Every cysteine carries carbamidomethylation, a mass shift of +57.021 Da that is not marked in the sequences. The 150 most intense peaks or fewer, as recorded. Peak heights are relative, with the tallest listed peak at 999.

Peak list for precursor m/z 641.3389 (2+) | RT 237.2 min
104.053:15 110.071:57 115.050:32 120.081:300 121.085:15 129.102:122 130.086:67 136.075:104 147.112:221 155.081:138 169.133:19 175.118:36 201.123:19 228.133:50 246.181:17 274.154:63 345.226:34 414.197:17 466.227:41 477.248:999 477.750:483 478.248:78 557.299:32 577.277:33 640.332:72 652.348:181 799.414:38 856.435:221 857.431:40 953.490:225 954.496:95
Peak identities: 147.112 -> y1 +K, 246.181 -> y2 +V, 652.348 -> y5 +FQM, 799.414 -> y6 +F, 856.435 -> y7 +G, 953.490 -> y8 +P, 477.248 -> y8++, 129.102 -> y1-H2O, 130.086 -> y1-NH3, 466.227 -> b5-NH3, 155.081 -> internal PG, 201.123 -> internal SL, 577.277 -> internal PGFFQ, 104.053 -> immonium M, 120.081 -> immonium F, 121.085 -> immonium F iso1, 477.750 -> y8++ iso1, 478.248 -> y8++ iso2, 857.431 -> y7 iso1, 954.496 -> y8 iso1
Peptide call: QSLPGFFQMVK (almost certain, 99%)
Modified residues: none | Molecular formula: C60H92N14O15S | Monoisotopic mass: 1280.6587 Da | Precursor error: +3.5 ppm | Intensity explained: 87% | Cleavages seen: 6 of 10 | Organism: Pseudomonas putida | Order not shown by the fragments: Q1-L3, F7-M9

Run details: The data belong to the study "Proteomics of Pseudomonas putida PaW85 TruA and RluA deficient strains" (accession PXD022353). The sample was prepared from Pseudomonas putida KT2440. Experimental condition: strain: PaW85 (KT2440 isogenic); material: whole cells; genotype: rluA deletion; medium: M9 glucose + casamino acids; time: mid-log phase. Enzyme: trypsin. These spectra were measured on LTQ Orbitrap XL.